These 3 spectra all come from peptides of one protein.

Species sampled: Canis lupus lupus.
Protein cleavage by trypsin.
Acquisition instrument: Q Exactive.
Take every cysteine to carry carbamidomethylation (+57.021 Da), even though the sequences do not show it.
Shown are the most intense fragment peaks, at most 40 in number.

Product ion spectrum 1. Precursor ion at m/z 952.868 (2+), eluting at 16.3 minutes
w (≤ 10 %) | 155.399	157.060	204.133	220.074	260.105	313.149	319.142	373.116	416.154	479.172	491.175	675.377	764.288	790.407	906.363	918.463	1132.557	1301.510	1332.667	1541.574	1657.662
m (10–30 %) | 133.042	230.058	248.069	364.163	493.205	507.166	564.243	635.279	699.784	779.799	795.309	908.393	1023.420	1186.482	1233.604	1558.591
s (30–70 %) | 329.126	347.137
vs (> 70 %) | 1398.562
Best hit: CSVCPDYDLCAACEGK
How sure: almost certain, 99%
Next best: none
Assignments: y2 204.133, y4 493.205, y5 564.243, y6 635.279, y7 795.309, y8 908.393, y9 1023.420, y10 1186.482, y11 1301.510, y12 1398.562, y12 2+ 699.784, y13 1558.591, y13 2+ 779.799, y14 1657.662, b2 248.069, b3 347.137, b4 507.166, y13-NH3 1541.574, b2-H2O 230.058, b3-H2O 329.126, a1 133.042, a2 220.074, a3 319.142, a4 479.172, int. VC 260.105, int. CPD 373.116, int. PDYD 491.175, int. PDYDLC 764.288

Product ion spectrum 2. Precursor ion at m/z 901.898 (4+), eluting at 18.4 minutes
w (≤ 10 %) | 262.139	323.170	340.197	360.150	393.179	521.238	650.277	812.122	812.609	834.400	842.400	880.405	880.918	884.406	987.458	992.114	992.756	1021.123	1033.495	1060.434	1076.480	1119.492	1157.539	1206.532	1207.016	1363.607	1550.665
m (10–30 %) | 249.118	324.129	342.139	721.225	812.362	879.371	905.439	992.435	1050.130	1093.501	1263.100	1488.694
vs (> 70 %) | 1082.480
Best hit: GSSQPSSCSSDPNKPDVDRDPEGTAQALAEQMDK
How sure: almost certain, 99%
Next best: none
Assignments: y2 262.139, y3 393.179, y4 521.238, y5 650.277, y7 834.400, y8 905.439, y9 1033.495, y14 1488.694, y16 2+ 880.405, y18 2+ 987.458, y20 2+ 1093.501, y21 2+ 1157.539, y23 2+ 1263.100, y23 3+ 842.400, y27 3+ 992.114, y28 3+ 1021.123, y29 3+ 1050.130, y30 3+ 1082.480, b4 360.150, b4-H2O 342.139, b19-H2O 2+ 992.435, int. PNK 340.197

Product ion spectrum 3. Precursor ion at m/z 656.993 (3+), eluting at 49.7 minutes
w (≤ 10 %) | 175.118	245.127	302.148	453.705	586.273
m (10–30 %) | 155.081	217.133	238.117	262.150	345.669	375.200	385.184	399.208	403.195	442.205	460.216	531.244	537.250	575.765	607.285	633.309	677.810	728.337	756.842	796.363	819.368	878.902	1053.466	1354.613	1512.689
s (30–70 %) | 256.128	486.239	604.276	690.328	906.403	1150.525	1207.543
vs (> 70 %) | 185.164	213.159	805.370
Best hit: LVFPGTFGPFSEGFSHSR
How sure: almost certain, 99%
Next best: none
Assignments: y1 175.118, y2 262.150, y3 399.208, y4 486.239, y5 633.309, y6 690.328, y6 2+ 345.669, y7 819.368, y8 906.403, y8 2+ 453.705, y9 1053.466, y10 1150.525, y10 2+ 575.765, y11 1207.543, y11 2+ 604.276, y12 1354.613, y12 2+ 677.810, y13 2+ 728.337, y14 1512.689, y14 2+ 756.842, y15 2+ 805.370, y15 3+ 537.250, y16 2+ 878.902, y16 3+ 586.273, b2 213.159, y15-H2O 2+ 796.363, a2 185.164, int. PG 155.081, int. FP-CO 217.133, int. PGT-H2O 238.117, int. FP 245.127, int. PGT 256.128, int. FPG 302.148, int. FPGT 403.195, int. PGTFG 460.216

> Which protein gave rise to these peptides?
Sequestosome-1 (SQSTM1, A0A8C0QJ48).

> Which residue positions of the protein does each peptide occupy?
CSVCPDYDLCAACEGK (144-159), LVFPGTFGPFSEGFSHSR (168-185), GSSQPSSCSSDPNKPDVDRDPEGTAQALAEQMDK (304-337).

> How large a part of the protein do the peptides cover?
15% of the protein: 68 of 463 residues.